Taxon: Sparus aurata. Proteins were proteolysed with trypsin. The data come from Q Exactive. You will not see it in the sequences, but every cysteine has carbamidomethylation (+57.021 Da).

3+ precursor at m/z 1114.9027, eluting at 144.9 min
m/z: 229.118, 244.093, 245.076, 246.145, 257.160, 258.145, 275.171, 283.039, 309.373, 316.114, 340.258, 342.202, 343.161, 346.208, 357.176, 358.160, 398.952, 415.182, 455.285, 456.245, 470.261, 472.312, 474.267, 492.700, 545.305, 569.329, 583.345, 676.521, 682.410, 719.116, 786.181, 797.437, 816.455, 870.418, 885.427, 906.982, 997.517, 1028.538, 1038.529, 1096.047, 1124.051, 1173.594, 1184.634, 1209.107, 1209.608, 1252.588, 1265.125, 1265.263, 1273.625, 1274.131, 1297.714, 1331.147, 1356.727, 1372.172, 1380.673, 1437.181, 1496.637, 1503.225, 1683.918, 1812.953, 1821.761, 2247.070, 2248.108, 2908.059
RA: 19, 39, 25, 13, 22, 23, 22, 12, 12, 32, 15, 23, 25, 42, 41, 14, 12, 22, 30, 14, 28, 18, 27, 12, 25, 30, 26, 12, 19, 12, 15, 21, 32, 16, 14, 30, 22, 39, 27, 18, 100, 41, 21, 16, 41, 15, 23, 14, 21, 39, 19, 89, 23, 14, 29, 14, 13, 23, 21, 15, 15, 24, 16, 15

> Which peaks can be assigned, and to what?
275.17	y2 +QK
346.21	y3 +A
474.27	y4 +Q
545.31	y5 +A
816.46	y8 +SAL
1028.54	y10 +PD
1184.63	y11 +R
1297.71	y12 +L
1683.92	y15 +CIL
1812.95	y16 +E
906.98	y16^2
2247.07	y20
1124.05	y20^2
1173.59	y21^2 +V
1209.11	y22^2 +A
1273.63	y23^2 +E
1331.15	y24^2 +D
1380.67	y25^2 +V
340.26	b3 +ILL
455.29	b4 +D
583.35	b5 +Q
682.41	b6 +V
797.44	b7 +D
997.52	b9 +EA
257.16	y2-H2O
258.15	y2-NH3
1265.13	y23-NH3^2
1372.17	y25-NH3^2
229.12	internal LD
244.09	internal DQ
245.08	internal DE
316.11	internal DEA
342.20	internal LLD
343.16	internal DQV
357.18	internal LDQ
415.18	internal VDEA
456.25	internal LDQV
470.26	internal LLDQ
1209.61	y22^2 13C
1274.13	y23^2 13C

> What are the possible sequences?
ILLDQVDEAVGDFDECILLRPDSALAQAQK 99%

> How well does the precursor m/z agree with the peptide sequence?
m/z calculated: 1114.9011. Resulting error: +1.5 ppm.

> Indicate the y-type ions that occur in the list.
y2, y3, y4, y5, y8, y10, y11, y12, y15, y16, y20, y21, y22, y23, y24 and y25.

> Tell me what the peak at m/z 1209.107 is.
m/z 1209.107 is labelled y22^2, which refers to the last 22 residues (AVGDFDECILLRPDSALAQAQK), charge 2+.